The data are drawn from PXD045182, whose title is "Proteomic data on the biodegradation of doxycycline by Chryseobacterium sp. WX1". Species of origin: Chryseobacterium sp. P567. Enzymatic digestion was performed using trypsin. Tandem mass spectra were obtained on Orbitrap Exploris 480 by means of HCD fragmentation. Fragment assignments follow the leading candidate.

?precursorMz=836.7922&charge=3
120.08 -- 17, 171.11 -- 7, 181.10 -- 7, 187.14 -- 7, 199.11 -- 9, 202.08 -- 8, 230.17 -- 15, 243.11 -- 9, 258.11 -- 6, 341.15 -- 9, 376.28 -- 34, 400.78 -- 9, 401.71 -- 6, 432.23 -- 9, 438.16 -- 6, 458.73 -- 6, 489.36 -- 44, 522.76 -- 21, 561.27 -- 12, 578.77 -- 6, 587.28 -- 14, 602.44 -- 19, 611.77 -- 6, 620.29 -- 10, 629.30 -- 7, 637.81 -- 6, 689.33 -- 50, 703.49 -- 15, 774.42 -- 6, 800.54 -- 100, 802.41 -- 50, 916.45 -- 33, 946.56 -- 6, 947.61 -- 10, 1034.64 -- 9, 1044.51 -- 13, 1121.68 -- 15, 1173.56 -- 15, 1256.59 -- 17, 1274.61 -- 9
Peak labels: {"800.54": "y5+", "802.41": "b5+", "689.33": "b4+", "489.36": "y2+", "376.28": "y1+", "916.45": "b6+", "602.44": "y3+", "120.08": "imm(F)", "1256.59": "b9-H2O+", "230.17": "intact tag", "703.49": "y4+", "1121.68": "y8+", "1173.56": "b8+", "1044.51": "b7+", "561.27": "b3+", "947.61": "y6+", "400.78": "y5++", "1274.61": "b9+", "243.11": "int. NQ", "199.11": "int. PT", "432.23": "b2+", "1034.64": "y7+", "181.10": "int. PT-H2O", "171.11": "int. PT-CO", "774.42": "a5+", "258.11": "int. EQ"}
Proposed sequence: [TMT6plex]-SDEQLNQETISSFPTILK[TMT6plex], high, 99%
Modified residues: a TMT 6/10/11-plex tag on the N-terminus and a TMT 6/10/11-plex tag on K18 | Theoretical neutral mass: 2507.3525 Da | Precursor mass error: +0.9 ppm | Share of listed intensity explained: 82% | Bonds covered: 16 of 17 | Precursor neutral mass: 2507.355 Da | Order taken from the database: S1-D2